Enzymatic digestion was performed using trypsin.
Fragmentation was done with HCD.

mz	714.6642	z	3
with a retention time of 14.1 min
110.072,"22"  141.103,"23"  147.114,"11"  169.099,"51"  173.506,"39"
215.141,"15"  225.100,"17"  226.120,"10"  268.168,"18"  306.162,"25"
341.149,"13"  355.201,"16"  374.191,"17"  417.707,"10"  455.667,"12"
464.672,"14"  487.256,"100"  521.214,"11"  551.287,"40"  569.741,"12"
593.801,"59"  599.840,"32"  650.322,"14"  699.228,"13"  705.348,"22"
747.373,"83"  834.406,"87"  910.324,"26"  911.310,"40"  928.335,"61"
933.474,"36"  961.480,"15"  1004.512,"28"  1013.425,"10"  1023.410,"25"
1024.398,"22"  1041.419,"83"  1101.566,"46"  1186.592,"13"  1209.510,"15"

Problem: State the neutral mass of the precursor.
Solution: A neutral mass of 2140.971 Da follows from (m/z − 1.00728) × 3.

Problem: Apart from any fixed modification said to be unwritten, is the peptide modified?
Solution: No reportable modification.

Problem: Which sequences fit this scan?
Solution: QTHSDDEDLPAVSPYPNEK [0.99]

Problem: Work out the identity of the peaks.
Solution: 147.114 y1 | 487.256 y4 | 650.322 y5 | 747.373 y6 | 374.191 y6++ | 834.406 y7 | 417.707 y7++ | 933.474 y8 | 1004.512 y9 | 1101.566 y10 | 551.287 y10++ | 928.335 b8 | 464.672 b8++ | 1041.419 b9 | 521.214 b9++ | 569.741 b10++ | 1209.510 b11 | 910.324 b8-H2O | 911.310 b8-NH3 | 455.667 b8-H2O++ | 1023.410 b9-H2O | 1024.398 b9-NH3 | 1013.425 a9 | 141.103 internal-PA-CO | 169.099 internal-PA | 225.100 internal-HS | 268.168 internal-PAV | 341.149 internal-PNE | 355.201 internal-PAVS | 110.072 imm. H

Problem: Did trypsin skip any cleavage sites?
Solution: Count: 0.

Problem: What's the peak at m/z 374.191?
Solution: Assignment for m/z 374.191: y6++, i.e. the last 6 residues (PYPNEK), charge 2+.

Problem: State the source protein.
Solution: Saccharopine dehydrogenase [NAD(+), L-lysine-forming] (LYS1, P38998), residues 155 to 173.